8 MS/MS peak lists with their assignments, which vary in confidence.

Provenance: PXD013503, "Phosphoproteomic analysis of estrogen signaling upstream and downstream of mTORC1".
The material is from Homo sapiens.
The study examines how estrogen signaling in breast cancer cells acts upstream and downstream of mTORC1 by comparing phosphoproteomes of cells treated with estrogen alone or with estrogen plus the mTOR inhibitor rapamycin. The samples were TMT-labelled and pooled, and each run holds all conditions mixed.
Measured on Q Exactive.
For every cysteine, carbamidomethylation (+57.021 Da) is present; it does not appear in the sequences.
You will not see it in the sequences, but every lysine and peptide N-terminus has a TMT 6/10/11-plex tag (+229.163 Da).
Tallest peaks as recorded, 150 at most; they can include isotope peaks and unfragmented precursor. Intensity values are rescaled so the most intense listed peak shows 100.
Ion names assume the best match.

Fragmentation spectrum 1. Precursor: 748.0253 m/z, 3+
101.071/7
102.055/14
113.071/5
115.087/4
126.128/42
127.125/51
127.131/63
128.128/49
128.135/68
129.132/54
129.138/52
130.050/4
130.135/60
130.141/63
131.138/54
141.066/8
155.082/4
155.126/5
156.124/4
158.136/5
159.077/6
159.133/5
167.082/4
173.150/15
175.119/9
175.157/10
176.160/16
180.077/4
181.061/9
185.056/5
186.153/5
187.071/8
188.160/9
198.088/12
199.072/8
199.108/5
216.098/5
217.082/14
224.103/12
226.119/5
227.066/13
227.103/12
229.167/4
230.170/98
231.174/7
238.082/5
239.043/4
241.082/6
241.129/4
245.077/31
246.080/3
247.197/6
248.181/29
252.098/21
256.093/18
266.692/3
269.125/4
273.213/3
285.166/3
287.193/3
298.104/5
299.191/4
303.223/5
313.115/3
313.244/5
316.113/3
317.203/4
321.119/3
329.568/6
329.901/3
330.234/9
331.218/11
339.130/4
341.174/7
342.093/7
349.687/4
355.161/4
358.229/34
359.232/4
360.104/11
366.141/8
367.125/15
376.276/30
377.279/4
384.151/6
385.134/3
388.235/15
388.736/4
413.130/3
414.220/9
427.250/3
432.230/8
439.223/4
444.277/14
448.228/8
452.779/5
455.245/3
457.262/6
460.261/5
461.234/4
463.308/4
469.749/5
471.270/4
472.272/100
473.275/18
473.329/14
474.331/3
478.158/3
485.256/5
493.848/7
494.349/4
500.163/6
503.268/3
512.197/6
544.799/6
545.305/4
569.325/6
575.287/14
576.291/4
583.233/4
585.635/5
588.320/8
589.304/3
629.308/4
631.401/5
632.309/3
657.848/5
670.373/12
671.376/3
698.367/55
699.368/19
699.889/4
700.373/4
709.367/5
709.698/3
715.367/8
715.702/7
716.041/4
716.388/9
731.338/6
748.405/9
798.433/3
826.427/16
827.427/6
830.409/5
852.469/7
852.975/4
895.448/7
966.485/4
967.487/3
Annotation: y(1)+ at 376.276 | y(2)++ at 266.692 | y(4)++ at 388.235 | y(7)++ at 544.799 | y(9)++ at 657.848 | b(1)+ at 331.218 | b(2)+ at 460.261 | b(3)+ at 575.287 | b(5)-H3PO4+ at 731.338 | b(6)-H3PO4+ at 830.409 | a(1)+ at 303.223 | prec-H3PO4+++ at 715.367 | Imm-E at 102.055 | cleaved tag at 230.170 | tag reporter at 126.128 | tag reporter at 127.125 | tag reporter at 127.131 | tag reporter at 128.128 | tag reporter at 128.135 | tag reporter at 129.132 | tag reporter at 129.138 | tag reporter at 130.135 | tag reporter at 130.141 | tag reporter at 131.138 | cleaved tag M+1 at 231.174 | y(1)+ M+1 at 377.279 | y(4)++ M+1 at 388.736 | y(7)++ M+1 at 545.305 | b(3)+ M+1 at 576.291 | prec-H3PO4+++ M+1 at 715.702 | prec-H3PO4+++ M+2 at 716.041
Possible identities:
1. TEDS[Phospho]SVPETPDNERK | weak, 50%
2. TEDSS[Phospho]VPETPDNERK | weak, 50%

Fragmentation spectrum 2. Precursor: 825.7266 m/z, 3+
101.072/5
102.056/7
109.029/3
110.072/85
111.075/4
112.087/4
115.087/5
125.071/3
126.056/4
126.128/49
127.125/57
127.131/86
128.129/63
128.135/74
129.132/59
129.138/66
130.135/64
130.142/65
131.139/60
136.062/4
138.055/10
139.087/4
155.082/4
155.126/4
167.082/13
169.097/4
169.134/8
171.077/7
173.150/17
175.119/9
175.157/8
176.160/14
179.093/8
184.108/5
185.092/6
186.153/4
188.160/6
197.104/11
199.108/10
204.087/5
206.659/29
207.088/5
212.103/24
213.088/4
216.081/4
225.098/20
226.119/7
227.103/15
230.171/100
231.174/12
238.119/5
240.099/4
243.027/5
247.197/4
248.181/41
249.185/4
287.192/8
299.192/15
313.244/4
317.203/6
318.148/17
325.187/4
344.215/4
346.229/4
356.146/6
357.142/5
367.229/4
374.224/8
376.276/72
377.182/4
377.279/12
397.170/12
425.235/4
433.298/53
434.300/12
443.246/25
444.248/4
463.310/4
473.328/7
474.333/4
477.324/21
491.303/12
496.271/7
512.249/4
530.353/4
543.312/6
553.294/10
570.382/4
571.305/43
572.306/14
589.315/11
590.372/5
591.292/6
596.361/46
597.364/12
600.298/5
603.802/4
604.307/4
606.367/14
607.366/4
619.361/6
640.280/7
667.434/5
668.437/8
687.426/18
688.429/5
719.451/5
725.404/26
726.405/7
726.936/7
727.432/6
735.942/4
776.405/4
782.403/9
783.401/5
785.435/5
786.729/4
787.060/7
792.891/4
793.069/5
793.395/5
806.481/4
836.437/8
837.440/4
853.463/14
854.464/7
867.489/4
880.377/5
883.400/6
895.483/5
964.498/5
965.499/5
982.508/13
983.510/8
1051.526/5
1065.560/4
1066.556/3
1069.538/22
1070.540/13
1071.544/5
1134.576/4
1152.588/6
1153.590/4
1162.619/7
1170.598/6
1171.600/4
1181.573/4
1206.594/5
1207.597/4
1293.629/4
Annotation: none
Possible identities: none found

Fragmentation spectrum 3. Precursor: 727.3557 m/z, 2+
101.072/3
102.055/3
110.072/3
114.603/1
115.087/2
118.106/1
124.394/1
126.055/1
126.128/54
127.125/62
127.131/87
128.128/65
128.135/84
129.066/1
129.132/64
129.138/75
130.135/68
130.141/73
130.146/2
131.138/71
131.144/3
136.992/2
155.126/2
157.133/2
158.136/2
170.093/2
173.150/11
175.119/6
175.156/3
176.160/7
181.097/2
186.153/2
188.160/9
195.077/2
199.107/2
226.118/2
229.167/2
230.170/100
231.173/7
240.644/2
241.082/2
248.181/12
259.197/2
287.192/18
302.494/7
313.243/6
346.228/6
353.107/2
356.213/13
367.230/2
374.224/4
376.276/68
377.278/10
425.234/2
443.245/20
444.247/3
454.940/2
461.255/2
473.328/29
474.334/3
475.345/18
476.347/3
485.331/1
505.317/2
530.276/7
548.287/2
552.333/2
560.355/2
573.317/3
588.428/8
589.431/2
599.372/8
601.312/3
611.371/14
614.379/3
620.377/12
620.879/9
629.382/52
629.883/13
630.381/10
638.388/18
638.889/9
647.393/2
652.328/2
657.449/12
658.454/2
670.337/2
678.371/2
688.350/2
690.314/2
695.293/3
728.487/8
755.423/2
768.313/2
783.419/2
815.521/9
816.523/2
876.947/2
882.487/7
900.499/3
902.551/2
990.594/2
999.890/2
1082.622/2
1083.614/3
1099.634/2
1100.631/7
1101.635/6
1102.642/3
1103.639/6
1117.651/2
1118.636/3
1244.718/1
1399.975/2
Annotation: y(1)+ at 376.276 | y(2)+ at 475.345 | y(3)+ at 588.428 | y(4)+ at 755.423 | b(1)+ at 287.192 | y(4)-H3PO4+ at 657.449 | y(6)-H3PO4+ at 815.521 | y(7)-H3PO4+ at 902.551 | b(2)-H3PO4+ at 356.213 | b(3)-H3PO4+ at 443.245 | b(4)-H3PO4+ at 530.276 | b(5)-H3PO4+ at 601.312 | b(6)-H3PO4+ at 768.313 | a(1)+ at 259.197 | prec-H3PO4++ at 678.371 | cleaved tag at 230.170 | tag reporter at 126.128 | tag reporter at 127.125 | tag reporter at 127.131 | tag reporter at 128.128 | tag reporter at 128.135 | tag reporter at 129.132 | tag reporter at 129.138 | tag reporter at 130.135 | tag reporter at 130.141 | tag reporter at 130.146 | tag reporter at 131.138 | tag reporter at 131.144 | cleaved tag M+1 at 231.173 | y(1)+ M+1 at 377.278 | b(3)-H3PO4+ M+1 at 444.247 | y(2)+ M+1 at 476.347 | y(3)+ M+1 at 589.431 | y(4)-H3PO4+ M+1 at 658.454 | y(6)-H3PO4+ M+1 at 816.523
Possible identities:
1. GS[Phospho]SSAS[Phospho]IVK | weak, 50%
2. GSS[Phospho]SAS[Phospho]IVK | very weak, 35%
3. GSSS[Phospho]AS[Phospho]IVK | very weak, 15%

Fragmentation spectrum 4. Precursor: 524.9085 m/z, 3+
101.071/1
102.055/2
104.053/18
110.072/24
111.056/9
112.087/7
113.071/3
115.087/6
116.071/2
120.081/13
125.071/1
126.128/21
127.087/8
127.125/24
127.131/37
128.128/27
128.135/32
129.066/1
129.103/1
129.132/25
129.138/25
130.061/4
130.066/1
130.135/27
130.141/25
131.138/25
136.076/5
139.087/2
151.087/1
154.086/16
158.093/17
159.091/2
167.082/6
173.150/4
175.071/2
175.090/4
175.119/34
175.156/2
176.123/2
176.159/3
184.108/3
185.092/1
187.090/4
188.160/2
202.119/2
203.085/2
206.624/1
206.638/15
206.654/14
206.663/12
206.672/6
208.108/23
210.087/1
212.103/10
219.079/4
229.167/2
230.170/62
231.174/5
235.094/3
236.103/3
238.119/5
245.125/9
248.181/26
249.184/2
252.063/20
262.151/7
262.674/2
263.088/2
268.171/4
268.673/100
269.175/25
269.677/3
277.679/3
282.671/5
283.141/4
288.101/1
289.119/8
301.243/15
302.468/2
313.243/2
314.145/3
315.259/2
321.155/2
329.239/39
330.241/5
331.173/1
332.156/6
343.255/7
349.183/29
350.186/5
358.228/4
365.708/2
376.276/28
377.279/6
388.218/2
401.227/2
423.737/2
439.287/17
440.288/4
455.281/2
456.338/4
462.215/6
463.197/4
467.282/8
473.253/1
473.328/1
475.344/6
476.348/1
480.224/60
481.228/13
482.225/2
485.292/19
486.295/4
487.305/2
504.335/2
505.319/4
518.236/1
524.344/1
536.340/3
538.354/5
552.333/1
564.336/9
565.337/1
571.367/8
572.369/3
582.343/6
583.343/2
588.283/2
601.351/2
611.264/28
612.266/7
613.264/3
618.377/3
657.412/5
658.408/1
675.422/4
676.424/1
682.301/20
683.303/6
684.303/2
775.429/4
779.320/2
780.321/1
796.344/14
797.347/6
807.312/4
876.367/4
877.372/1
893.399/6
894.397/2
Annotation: y(1)+ at 175.119 | y(2)+ at 262.151 | y(3)+ at 349.183 | y(4)+ at 480.224 | y(5)+ at 611.264 | y(6)+ at 682.301 | y(7)+ at 796.344 | y(8)+ at 893.399 | b(1)+ at 329.239 | y(1)-NH3+ at 158.093 | y(2)-NH3+ at 245.125 | y(3)-H2O+ at 331.173 | y(3)-NH3+ at 332.156 | y(4)-H2O+ at 462.215 | y(4)-NH3+ at 463.197 | y(7)-NH3+ at 779.320 | y(8)-NH3+ at 876.367 | b(3)-H3PO4+ at 485.292 | b(4)-H3PO4+ at 582.343 | a(1)+ at 301.243 | int. PNA at 283.141 | Imm-M at 104.053 | Imm-R-NH3 at 112.087 | cleaved tag at 230.170 | tag reporter at 126.128 | tag reporter at 127.125 | tag reporter at 127.131 | tag reporter at 128.128 | tag reporter at 128.135 | tag reporter at 129.132 | tag reporter at 129.138 | tag reporter at 130.135 | tag reporter at 130.141 | tag reporter at 131.138 | y(1)+ M+1 at 176.123 | cleaved tag M+1 at 231.174 | b(1)+ M+1 at 330.241 | y(3)+ M+1 at 350.186 | y(4)+ M+1 at 481.228 | y(4)+ M+2 at 482.225 | b(3)-H3PO4+ M+1 at 486.295 | b(3)-H3PO4+ M+2 at 487.305 | b(4)-H3PO4+ M+1 at 583.343 | y(5)+ M+1 at 612.266 | y(5)+ M+2 at 613.264 | y(6)+ M+1 at 683.303 | y(6)+ M+2 at 684.303 | y(7)-NH3+ M+1 at 780.321 | y(7)+ M+1 at 797.347 | y(8)-NH3+ M+1 at 877.372 | y(8)+ M+1 at 894.397
Possible identities:
1. VSS[Phospho]PPNAMMSSR | strong, 90%
2. VS[Phospho]SPPNAMMSSR | very weak, 10%

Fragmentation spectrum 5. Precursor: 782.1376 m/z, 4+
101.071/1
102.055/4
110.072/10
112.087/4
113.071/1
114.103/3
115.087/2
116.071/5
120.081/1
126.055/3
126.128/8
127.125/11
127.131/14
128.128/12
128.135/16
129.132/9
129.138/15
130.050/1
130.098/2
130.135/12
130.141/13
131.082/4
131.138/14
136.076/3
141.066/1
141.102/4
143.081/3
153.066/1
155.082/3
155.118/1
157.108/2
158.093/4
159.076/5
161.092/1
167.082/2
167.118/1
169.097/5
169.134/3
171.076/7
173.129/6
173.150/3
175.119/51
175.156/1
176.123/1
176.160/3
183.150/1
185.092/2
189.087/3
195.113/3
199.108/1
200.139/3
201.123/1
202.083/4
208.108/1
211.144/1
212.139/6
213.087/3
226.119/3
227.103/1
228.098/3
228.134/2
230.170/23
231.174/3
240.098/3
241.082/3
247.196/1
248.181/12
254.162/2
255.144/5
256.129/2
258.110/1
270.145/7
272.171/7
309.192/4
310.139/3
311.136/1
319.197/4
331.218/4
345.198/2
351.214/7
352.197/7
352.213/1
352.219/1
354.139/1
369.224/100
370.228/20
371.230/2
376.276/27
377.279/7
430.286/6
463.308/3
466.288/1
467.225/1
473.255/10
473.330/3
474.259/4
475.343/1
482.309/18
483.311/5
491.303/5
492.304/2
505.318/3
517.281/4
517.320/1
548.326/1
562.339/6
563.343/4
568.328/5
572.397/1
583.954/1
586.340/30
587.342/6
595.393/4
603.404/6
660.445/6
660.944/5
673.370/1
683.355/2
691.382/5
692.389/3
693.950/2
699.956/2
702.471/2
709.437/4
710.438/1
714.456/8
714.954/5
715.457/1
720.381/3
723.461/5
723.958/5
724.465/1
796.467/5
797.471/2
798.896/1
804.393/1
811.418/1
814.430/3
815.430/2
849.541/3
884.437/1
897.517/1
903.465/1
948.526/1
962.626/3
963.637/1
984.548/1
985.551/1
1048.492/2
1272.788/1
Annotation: none
Possible identities: unknown

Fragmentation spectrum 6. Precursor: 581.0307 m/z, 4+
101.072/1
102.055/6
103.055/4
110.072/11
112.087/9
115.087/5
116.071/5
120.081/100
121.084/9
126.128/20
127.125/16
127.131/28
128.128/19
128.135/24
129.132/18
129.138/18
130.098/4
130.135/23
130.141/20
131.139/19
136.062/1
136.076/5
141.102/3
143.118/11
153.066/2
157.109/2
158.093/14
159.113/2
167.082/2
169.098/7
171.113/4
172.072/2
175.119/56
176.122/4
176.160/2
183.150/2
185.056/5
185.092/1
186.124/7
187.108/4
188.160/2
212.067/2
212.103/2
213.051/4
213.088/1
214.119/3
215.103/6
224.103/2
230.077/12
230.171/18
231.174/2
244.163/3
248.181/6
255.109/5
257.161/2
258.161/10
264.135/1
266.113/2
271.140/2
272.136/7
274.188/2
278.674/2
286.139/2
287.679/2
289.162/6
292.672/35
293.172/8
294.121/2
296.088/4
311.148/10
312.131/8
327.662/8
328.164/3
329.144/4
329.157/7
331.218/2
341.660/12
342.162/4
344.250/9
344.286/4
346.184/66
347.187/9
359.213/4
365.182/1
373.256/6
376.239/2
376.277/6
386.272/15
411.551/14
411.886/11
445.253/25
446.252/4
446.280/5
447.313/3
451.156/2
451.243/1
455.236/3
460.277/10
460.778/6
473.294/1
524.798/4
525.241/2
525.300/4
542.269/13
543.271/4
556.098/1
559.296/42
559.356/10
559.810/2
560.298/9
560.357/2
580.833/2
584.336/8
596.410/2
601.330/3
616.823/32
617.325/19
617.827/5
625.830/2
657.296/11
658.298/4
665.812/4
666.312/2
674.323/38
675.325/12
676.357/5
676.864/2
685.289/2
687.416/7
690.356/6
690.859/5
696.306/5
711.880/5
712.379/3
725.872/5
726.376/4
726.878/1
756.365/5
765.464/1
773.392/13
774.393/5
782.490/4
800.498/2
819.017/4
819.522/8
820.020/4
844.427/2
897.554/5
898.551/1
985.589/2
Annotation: y(1)+ at 175.119 | y(2)+ at 289.162 | y(3)+ at 346.184 | y(4)+ at 445.253 | y(5)+ at 559.296 | y(6)+ at 674.323 | y(7)+ at 773.392 | y(8)+ at 844.427 | b(1)+ at 386.272 | b(3)+ at 596.410 | b(4)+ at 782.490 | b(5)++ at 460.277 | b(6)++ at 524.798 | b(8)++ at 665.812 | y(1)-H2O+ at 157.109 | y(1)-NH3+ at 158.093 | y(2)-NH3+ at 272.136 | y(3)-NH3+ at 329.157 | y(5)-NH3+ at 542.269 | y(6)-NH3+ at 657.296 | y(7)-NH3+ at 756.365 | b(4)-NH3+ at 765.464 | b(8)-H3PO4++ at 616.823 | b(9)-H3PO4++ at 690.356 | b(10)-H3PO4++ at 725.872 | int. AV-CO at 143.118 | int. AV at 171.113 | int. GN at 172.072 | int. NV-CO at 186.124 | int. VD-CO at 187.108 | int. NV at 214.119 | int. VD at 215.103 | int. DN at 230.077 | int. NVG at 271.140 | int. AVD at 286.139 | int. VDN at 329.144 | Imm-E at 102.055 | Imm-H at 110.072 | Imm-R-NH3 at 112.087 | Imm-F at 120.081 | cleaved tag at 230.171 | tag reporter at 126.128 | tag reporter at 127.125 | tag reporter at 127.131 | tag reporter at 128.128 | tag reporter at 128.135 | tag reporter at 129.132 | tag reporter at 129.138 | tag reporter at 130.135 | tag reporter at 130.141 | tag reporter at 131.139 | Imm-F M+1 at 121.084 | y(1)+ M+1 at 176.122 | cleaved tag M+1 at 231.174 | y(3)+ M+1 at 347.187 | y(4)+ M+1 at 446.252 | b(5)++ M+1 at 460.778 | b(6)++ M+1 at 525.300 | y(5)-NH3+ M+1 at 543.271 | y(5)+ M+1 at 560.298 | b(8)-H3PO4++ M+1 at 617.325 | b(8)-H3PO4++ M+2 at 617.827 | y(6)-NH3+ M+1 at 658.298 | b(8)++ M+1 at 666.312 | y(6)+ M+1 at 675.325 | b(9)-H3PO4++ M+1 at 690.859 | b(10)-H3PO4++ M+1 at 726.376 | b(10)-H3PO4++ M+2 at 726.878 | y(7)+ M+1 at 774.393
Possible identities:
1. RPLWHES[Phospho]DFAVDNVGNR | very strong, 99%

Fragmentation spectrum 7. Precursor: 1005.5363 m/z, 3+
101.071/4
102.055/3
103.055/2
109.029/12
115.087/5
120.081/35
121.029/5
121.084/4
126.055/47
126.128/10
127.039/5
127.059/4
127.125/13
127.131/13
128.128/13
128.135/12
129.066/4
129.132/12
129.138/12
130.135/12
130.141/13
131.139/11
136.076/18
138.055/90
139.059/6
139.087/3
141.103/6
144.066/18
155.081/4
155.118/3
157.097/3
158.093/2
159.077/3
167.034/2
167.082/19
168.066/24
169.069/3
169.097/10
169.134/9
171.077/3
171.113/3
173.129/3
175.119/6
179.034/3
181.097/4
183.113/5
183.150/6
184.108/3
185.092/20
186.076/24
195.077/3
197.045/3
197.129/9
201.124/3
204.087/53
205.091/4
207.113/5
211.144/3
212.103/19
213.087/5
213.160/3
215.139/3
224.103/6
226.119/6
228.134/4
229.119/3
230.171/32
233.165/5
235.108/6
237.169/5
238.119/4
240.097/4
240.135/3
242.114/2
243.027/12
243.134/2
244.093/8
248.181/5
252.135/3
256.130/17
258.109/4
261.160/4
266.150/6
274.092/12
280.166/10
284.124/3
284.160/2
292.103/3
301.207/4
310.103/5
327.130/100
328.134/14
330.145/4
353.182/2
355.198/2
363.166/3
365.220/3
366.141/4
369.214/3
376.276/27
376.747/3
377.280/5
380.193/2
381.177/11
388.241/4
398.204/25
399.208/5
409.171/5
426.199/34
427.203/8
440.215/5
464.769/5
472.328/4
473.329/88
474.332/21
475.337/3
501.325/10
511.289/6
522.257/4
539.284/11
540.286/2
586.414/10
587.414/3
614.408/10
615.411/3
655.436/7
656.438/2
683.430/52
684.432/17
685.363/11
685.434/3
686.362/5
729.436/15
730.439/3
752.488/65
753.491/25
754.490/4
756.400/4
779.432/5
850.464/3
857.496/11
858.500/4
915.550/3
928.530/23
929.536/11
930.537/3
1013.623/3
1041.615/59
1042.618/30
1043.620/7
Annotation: y(1)+ at 376.276 | y(2)+ at 473.329 | y(2)++ at 237.169 | y(3)+ at 586.414 | y(5)+ at 850.464 | b(1)+ at 301.207 | b(2)+ at 388.241 | b(3)+ at 501.325 | b(4)+ at 614.408 | b(5)+ at 729.436 | b(6)+ at 857.496 | b(7)+ at 928.530 | b(8)+ at 1041.615 | y(4)-H3PO4+ at 655.436 | y(5)-H3PO4+ at 752.488 | y(5)-H3PO4++ at 376.747 | y(6)-H3PO4+ at 915.550 | a(8)+ at 1013.623 | int. PND at 327.130 | int. PNDV at 426.199 | int. LPND at 440.215 | int. PNDVL at 539.284 | int. PNDVLF at 686.362 | Imm-Q at 101.071 | Imm-F at 120.081 | Imm-Y at 136.076 | cleaved tag at 230.171 | tag reporter at 126.128 | tag reporter at 127.125 | tag reporter at 127.131 | tag reporter at 128.128 | tag reporter at 128.135 | tag reporter at 129.132 | tag reporter at 129.138 | tag reporter at 130.135 | tag reporter at 130.141 | tag reporter at 131.139 | Imm-F M+1 at 121.084 | int. PND M+1 at 328.134 | y(1)+ M+1 at 377.280 | int. PNDV M+1 at 427.203 | y(2)+ M+1 at 474.332 | y(2)+ M+2 at 475.337 | int. PNDVL M+1 at 540.286 | y(3)+ M+1 at 587.414 | b(4)+ M+1 at 615.411 | y(4)-H3PO4+ M+1 at 656.438 | b(5)+ M+1 at 730.439 | y(5)-H3PO4+ M+1 at 753.491 | y(5)-H3PO4+ M+2 at 754.490 | b(6)+ M+1 at 858.500 | b(7)+ M+1 at 929.536 | b(7)+ M+2 at 930.537 | b(8)+ M+1 at 1042.618 | b(8)+ M+2 at 1043.620
Possible identities:
1. ASLLDQALPNDVLFSSTYPS[Phospho]LPK | very strong, 99%

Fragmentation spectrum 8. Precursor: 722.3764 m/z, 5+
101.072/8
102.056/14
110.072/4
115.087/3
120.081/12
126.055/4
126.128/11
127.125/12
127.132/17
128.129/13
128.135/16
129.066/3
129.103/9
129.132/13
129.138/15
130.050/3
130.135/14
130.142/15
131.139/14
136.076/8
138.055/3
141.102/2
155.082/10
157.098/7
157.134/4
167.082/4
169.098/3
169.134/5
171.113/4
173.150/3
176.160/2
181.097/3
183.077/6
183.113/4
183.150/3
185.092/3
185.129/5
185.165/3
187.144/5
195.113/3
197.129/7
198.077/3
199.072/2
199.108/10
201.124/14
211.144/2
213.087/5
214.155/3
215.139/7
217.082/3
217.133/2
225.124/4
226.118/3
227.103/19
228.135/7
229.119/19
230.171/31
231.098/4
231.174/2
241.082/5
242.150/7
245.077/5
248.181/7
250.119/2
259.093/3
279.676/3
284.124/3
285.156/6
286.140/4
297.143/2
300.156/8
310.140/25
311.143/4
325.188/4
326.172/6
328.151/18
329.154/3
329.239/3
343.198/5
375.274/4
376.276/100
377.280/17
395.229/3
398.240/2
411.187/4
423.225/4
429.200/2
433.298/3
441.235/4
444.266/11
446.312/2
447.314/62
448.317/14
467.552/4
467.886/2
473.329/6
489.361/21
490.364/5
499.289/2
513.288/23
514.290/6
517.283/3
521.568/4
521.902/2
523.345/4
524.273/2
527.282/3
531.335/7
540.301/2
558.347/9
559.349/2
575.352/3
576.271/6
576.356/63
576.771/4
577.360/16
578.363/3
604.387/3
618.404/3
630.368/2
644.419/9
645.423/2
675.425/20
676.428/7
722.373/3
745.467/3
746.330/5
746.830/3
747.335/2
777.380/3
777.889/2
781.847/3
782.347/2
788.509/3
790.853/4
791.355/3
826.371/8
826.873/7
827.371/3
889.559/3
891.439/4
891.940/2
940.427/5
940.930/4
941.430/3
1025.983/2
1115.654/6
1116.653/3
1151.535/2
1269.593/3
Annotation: none
Possible identities: unknown